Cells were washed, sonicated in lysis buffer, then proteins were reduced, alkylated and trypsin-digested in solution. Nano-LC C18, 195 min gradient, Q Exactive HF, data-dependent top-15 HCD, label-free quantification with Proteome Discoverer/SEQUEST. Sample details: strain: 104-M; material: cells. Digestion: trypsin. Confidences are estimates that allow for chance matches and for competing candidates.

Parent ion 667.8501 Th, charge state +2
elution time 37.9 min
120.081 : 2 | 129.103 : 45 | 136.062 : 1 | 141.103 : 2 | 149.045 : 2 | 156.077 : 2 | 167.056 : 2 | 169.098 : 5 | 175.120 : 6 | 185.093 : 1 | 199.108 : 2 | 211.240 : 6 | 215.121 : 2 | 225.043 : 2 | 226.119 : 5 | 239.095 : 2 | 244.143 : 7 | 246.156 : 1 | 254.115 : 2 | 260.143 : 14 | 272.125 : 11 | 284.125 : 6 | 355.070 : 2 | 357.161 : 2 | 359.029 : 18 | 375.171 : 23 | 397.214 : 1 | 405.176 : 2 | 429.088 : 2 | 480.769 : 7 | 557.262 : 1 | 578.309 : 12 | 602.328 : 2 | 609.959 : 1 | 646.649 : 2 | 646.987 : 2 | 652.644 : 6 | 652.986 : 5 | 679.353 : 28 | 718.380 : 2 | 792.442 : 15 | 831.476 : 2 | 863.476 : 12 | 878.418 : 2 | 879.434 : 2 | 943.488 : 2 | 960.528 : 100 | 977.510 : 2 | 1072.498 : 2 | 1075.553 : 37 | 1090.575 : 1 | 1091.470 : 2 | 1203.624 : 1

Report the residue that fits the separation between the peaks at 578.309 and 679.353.
The peaks are 101.044 apart, matching threonine (T) with residue mass 101.048.

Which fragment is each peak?
y1 (175.120); y5 (578.309); y6 (679.353); y7 (792.442); y8 (863.476); y9 (960.528); y9++ (480.769); y10 (1075.553); y11++ (602.328); b2 (260.143); b3 (375.171); b3-H2O (357.161); PA-CO internal (141.103); PA internal (169.098); DPA internal (284.125); immonium F (120.081)

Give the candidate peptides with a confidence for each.
MKDPAITGAFQR [almost certain, 99%]